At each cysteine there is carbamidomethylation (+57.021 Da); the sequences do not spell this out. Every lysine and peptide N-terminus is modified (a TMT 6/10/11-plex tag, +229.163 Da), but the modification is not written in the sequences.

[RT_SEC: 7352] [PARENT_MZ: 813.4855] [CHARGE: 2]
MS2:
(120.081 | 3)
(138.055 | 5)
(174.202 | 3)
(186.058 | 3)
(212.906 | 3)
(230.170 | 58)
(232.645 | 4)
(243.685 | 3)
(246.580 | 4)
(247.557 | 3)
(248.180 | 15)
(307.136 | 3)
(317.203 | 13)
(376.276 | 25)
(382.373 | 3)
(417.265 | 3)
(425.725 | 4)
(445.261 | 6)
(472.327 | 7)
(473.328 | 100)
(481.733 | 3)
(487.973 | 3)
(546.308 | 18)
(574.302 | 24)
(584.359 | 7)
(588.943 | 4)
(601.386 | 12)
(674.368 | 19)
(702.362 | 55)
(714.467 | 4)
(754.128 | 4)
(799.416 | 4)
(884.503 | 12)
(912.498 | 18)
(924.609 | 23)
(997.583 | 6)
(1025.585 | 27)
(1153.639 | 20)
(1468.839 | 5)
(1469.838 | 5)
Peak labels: y1 +K at 376.28, y2 +P at 473.33, y3 +Q at 601.39, y4 +L at 714.47, y6 +PL at 924.61, b1 +S at 317.20, b2 +Q at 445.26, b3 +E at 574.30, b4 +Q at 702.36, b5 +P at 799.42, b6 +L at 912.50, b7 +L at 1025.59, b8 +Q at 1153.64, y3-17 at 584.36, a2 at 417.27, a3 at 546.31, a4 at 674.37, a6 at 884.50, a7 at 997.58, tag ion at 230.17
Match: SQEQPLLQPK 99%
Formula: C67[13C]8H126N16[15N]2O21 | Error: +0.6 ppm | Bond coverage: 9 of 9 | Protein: RING finger protein unkempt homolog (UNK, Q9C0B0) | Protein positions: 447-456 | Protein's organism: Homo sapiens | Residues the ladder does not order: none

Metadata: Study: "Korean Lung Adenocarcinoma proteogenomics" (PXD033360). The analysed material came from Homo sapiens. Experimental condition: material: lung tissue; clinical group: never-smoker lung adenocarcinoma without EGFR or ALK alteration; extract: tryptic peptides, high-pH reversed-phase fraction, global proteome; fraction: 18. Proteolysis: trypsin. Instrument: Q Exactive, HCD.